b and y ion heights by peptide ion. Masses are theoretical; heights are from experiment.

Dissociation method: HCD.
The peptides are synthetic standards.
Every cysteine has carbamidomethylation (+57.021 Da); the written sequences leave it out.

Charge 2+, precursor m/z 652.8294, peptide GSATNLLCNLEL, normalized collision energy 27
132.102,10000 = y1
145.061,1036 = b2
216.098,1472 = b3
261.145,3711 = y2
317.146,3118 = b4
488.271,944 = y4
544.273,7261 = b6
648.302,5078 = y5
657.357,5498 = b7
761.386,4094 = y6
817.387,2118 = b8
874.470,1901 = y7
931.430,6626 = b9
1044.514,9238 = b10
1173.557,2491 = b11

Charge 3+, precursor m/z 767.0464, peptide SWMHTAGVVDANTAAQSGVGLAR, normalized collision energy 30
175.119,697 = y1
246.156,742 = y2
416.262,3337 = y4
572.352,4648 = y6
643.266,759 = b5
659.383,6968 = y7
685.812,790 = b13(2+)
771.324,882 = b7
787.442,5996 = y8
858.479,10000 = y9
870.393,3806 = b8
929.516,7095 = y10
969.461,2451 = b9
1030.564,964 = y11
1084.488,1288 = b10
1144.607,865 = y12
1155.525,1250 = b11

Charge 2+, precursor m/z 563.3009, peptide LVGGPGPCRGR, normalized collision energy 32
175.119,5635 = y1
213.160,5562 = b2
232.140,2646 = y2
400.203,4946 = y7(2+)
428.714,3833 = y8(2+)
457.225,10000 = y9(2+)
506.759,5215 = y10(2+)
913.442,3452 = y9

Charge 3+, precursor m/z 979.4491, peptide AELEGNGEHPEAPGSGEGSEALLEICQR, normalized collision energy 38
175.119,6709 = y1
201.087,9829 = b2
303.178,1989 = y2
314.171,2297 = b3
463.208,3794 = y3
576.292,8320 = y4
705.335,8438 = y5
818.419,10000 = y6
931.503,7266 = y7
937.401,1808 = b9
1002.540,5361 = y8
1131.583,1648 = y9
1163.496,2776 = b11
1234.533,2607 = b12
1275.636,3110 = y11
1461.700,1372 = y13
1702.807,1663 = y16

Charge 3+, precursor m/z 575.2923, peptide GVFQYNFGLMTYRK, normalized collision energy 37
147.113,798 = y1
157.097,3347 = b2
284.166,373 = y4(2+)
303.214,1003 = y2
304.166,588 = b3
349.686,709 = y5(2+)
406.228,328 = y6(2+)
432.224,536 = b4
434.739,651 = y7(2+)
466.277,2080 = y3
565.295,1035 = y9(2+)
567.325,6577 = y4
595.287,311 = b5
646.826,1177 = y10(2+)
698.365,8828 = y5
709.330,112 = b6
710.856,154 = y11(2+)
784.390,275 = y12(2+)
811.449,3013 = y6
868.471,10000 = y7
1015.539,5063 = y8
1129.582,3826 = y9
1258.593,136 = b11
1292.646,3579 = y10

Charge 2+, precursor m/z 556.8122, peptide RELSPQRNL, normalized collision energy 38
132.102,397 = y1
243.637,108 = b4(2+)
246.145,717 = y2
286.151,1504 = b2
292.164,279 = b5(2+)
314.182,227 = y5(2+)
356.193,175 = b6(2+)
399.235,1604 = b3
402.246,610 = y3
434.243,5518 = b7(2+)
486.267,10000 = b4
491.265,1796 = b8(2+)
530.305,232 = y4
583.320,591 = b5
627.357,2668 = y5
711.378,4653 = b6
714.389,4119 = y6
827.473,4324 = y7
867.480,129 = b7
956.516,3291 = y8

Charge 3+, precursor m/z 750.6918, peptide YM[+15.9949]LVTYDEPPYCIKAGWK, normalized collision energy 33
147.113,4016 = y1
311.106,8662 = b2
424.190,4763 = b3
461.251,2008 = y4
523.258,1672 = b4
561.792,3418 = y9(2+)
589.346,807 = y5
610.318,10000 = y10(2+)
702.430,870 = y6
787.370,502 = b6
862.460,2927 = y7
864.409,890 = y14(2+)
1025.524,1562 = y8
1122.576,4219 = y9
1219.629,5376 = y10
1348.672,671 = y11